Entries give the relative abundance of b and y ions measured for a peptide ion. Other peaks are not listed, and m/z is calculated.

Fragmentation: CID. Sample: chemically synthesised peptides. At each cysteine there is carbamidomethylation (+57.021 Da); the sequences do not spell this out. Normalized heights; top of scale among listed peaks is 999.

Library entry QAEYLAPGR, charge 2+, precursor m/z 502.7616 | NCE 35
	200.103/50 = b2
	329.146/999 = b3
	400.230/809 = y4
	403.214/40 = y7^2+
	492.209/50 = b4
	513.314/260 = y5
	605.293/120 = b5
	676.330/290 = b6
	805.420/130 = y7

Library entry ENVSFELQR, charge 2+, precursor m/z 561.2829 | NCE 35
	175.119/40 = y1
	244.093/50 = b2
	303.178/90 = y2
	343.161/50 = b3
	390.206/20 = y6^2+
	416.262/220 = y3
	430.193/50 = b4
	439.740/150 = y7^2+
	496.762/30 = y8^2+
	545.304/999 = y4
	577.262/60 = b5
	692.373/380 = y5
	706.304/30 = b6
	779.405/430 = y6
	819.388/20 = b7
	878.473/120 = y7
	947.447/20 = b8

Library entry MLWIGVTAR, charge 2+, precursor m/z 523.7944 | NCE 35
	175.119/40 = y1
	245.132/190 = b2
	246.156/60 = y2
	347.204/150 = y3
	401.732/260 = y7^2+
	431.211/509 = b3
	446.272/150 = y4
	458.274/30 = y8^2+
	503.294/999 = y5
	544.295/330 = b4
	601.317/110 = b5
	616.378/450 = y6
	700.385/110 = b6
	801.433/50 = b7
	802.457/749 = y7
	872.470/30 = b8
	915.541/40 = y8

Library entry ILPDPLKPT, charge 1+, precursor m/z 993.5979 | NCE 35
	324.228/42 = b3
	345.213/85 = y3
	536.308/106 = b5
	555.350/999 = y5
	649.392/404 = b6
	670.377/21 = y6
	767.430/723 = y7
	777.487/659 = b7
	874.540/149 = b8
	880.514/42 = y8